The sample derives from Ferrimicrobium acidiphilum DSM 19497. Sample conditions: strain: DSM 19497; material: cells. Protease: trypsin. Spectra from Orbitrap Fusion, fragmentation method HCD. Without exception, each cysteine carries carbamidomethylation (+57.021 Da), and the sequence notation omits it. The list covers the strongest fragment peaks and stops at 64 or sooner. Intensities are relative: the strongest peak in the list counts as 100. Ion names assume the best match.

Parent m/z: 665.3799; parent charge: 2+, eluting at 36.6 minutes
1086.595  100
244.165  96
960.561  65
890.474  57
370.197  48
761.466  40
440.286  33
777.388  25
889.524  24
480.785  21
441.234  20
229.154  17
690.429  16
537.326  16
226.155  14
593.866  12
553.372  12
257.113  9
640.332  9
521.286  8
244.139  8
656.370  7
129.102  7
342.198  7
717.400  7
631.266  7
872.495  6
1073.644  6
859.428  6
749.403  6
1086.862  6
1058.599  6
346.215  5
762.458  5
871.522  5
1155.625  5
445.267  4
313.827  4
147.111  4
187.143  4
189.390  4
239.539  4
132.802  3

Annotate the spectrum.
mz,ion
129.10,y1-H2O
147.11,y1
226.16,y2-H2O
244.17,y2
257.11,b2
342.20,a3
370.20,b3
440.29,y4
441.23,b4
445.27,y8^2
480.79,y9^2
537.33,y10^2
553.37,y5
593.87,y11^2
640.33,b6
656.37,prec-H2O^2
690.43,y6
761.47,y7
777.39,b7
872.50,y8-NH3
889.52,y8
890.47,b8
960.56,y9
1058.60,a10
1073.64,y10
1086.60,b10

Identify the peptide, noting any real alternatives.
[Formyl]-DLLAQAHLPVPK - 90%

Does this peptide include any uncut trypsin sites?
No.